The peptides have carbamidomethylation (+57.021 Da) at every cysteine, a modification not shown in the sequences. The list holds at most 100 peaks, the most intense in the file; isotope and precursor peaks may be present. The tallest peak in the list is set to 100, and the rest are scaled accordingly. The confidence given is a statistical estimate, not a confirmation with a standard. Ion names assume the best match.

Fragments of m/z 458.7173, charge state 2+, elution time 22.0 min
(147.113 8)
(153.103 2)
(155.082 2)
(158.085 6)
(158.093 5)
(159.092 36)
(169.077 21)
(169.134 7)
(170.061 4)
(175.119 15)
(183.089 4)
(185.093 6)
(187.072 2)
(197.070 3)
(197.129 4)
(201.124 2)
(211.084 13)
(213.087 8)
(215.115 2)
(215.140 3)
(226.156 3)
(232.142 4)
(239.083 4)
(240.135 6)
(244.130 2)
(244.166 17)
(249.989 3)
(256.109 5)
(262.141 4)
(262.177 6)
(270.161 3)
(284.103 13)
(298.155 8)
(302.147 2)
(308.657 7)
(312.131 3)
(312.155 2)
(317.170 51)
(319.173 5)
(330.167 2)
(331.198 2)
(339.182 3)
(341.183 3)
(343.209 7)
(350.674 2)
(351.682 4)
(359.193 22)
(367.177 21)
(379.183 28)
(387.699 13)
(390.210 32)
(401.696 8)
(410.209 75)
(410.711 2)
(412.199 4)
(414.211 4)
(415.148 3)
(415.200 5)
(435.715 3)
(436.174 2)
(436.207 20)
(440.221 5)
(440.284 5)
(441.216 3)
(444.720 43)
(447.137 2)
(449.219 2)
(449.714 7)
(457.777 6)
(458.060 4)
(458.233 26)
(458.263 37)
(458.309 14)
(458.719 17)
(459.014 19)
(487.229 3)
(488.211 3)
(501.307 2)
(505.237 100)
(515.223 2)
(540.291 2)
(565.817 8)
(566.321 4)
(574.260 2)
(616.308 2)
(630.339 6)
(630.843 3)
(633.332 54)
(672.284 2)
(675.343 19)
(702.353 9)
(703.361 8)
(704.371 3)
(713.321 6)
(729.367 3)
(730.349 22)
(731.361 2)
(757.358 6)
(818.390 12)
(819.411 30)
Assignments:
175.119 y1
232.142 y2
319.173 y3
390.210 y4
505.237 y5
633.332 y6
317.170 y6(2+)
819.411 y7
410.209 y7(2+)
284.103 b2
412.199 b3
158.093 y1-17
215.115 y2-17
302.147 y3-17
487.229 y5-18
488.211 y5-17
616.308 y6-17
308.657 y6-17(2+)
401.696 y7-17(2+)
256.109 a2
449.714 precursor-18(2+)
458.719 precursor(2+)
187.072 internal DA
244.130 internal KD
159.092 imm W
410.711 y7(2+) 13C
Peptide call: D[Dehydrated]WKDASGR [high, 90%]
Elemental formula: C39H57N13O13
Calculated mass: 915.4199 Da
Matched intensity: 45%
Bond coverage: 7 of 7
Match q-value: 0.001
Protein match: Photosystem II protein PSBR, chloroplastic (PSBR, A0A2K3DMP5)
Precursor neutral mass: 915.420 Da
Residues the ladder does not order: none

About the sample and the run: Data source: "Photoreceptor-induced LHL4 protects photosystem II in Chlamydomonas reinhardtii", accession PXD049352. Sample species: Chlamydomonas reinhardtii. Mildly lysed cells crosslinked with DMTMM, thylakoids purified and separated by BN-PAGE; LHL4 bands excised, re-crosslinked, in-gel digested; 180 min LC gradient, Orbitrap Exploris 480, stepped HCD, charge 3-8. Enzyme: trypsin. Acquired on Orbitrap Exploris 480.